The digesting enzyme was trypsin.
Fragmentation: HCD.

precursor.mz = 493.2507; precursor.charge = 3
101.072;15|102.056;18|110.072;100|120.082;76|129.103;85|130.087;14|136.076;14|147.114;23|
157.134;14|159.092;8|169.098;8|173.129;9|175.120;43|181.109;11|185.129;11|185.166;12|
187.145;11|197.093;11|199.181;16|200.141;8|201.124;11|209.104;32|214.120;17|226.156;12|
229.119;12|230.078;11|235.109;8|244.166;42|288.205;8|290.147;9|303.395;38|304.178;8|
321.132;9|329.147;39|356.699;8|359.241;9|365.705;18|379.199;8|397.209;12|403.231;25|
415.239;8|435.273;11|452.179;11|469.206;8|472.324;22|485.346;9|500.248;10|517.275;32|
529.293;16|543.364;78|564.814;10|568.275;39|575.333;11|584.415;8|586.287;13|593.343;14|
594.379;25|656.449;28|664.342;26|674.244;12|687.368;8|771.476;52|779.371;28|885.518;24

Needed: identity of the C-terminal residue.
R = arginine.

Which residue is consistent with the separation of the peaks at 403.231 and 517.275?
For a gap of 114.044, the match is asparagine (N), with residue mass 114.043.

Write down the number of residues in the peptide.
12 amino acid residues.

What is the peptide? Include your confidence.
EDNKVIDFNLDR [confident]

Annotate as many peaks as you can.
175.120 (y1); 290.147 (y2); 403.231 (y3); 517.275 (y4); 664.342 (y5); 779.371 (y6); 586.287 (b5); 500.248 (y4-17); 469.206 (b4-18); 235.109 (b4-18^2+); 568.275 (b5-18); 102.056 (a1); 120.082 (imm. F)
Another precursor seems to contribute: HAILASHVLDAEQVKLPK, 4+, precursor 493.04. Ions: 147.114 (y1); 209.104 (b2); 244.166 (y2); 435.273 (b4); 485.346 (y4); 584.415 (y5); 593.343 (b6)